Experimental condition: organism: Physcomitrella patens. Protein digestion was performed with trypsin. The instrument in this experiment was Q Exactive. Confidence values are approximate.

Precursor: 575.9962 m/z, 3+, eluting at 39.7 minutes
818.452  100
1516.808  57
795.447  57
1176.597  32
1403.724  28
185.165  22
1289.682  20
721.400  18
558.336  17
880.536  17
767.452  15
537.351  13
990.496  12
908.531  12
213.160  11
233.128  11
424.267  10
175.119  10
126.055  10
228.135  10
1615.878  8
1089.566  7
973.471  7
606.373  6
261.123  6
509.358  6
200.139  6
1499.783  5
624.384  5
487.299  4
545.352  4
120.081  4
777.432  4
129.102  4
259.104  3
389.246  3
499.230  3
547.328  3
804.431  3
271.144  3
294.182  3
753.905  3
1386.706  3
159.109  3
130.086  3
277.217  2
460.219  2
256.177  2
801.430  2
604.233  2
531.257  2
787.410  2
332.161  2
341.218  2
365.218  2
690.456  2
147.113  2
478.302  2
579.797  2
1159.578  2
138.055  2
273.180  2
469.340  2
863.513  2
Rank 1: RVPAISNGLPYAQALR
Estimated confidence: secure
Also possible: none
Mods: none
Elemental formula: C77H128N24O21
Calculated monoisotopic mass: 1724.9686 Da
Error: -1.1 ppm
Share of listed intensity explained: 52%
Neutral mass: 1724.967 Da
Residues whose order the peaks leave open: R1-V2, P3-A4, N7-G8, Q13-L15
Explained peaks: {"175.12": "y(1)+", "487.30": "y(4)+", "558.34": "y(5)+", "721.40": "y(6)+", "818.45": "y(7)+", "256.18": "b(2)+", "424.27": "b(4)+", "537.35": "b(5)+", "624.38": "b(6)+", "795.45": "b(8)+", "908.53": "b(9)+", "801.43": "y(7)-NH3+", "120.08": "b(2)-NH3++", "606.37": "b(6)-H2O+", "777.43": "b(8)-H2O+", "509.36": "a(5)+", "767.45": "a(8)+", "880.54": "a(9)+", "233.13": "int. PY-CO", "259.10": "int. SNG", "261.12": "int. PY", "332.16": "int. PYA", "460.22": "int. PYAQ", "531.26": "int. PYAQA"}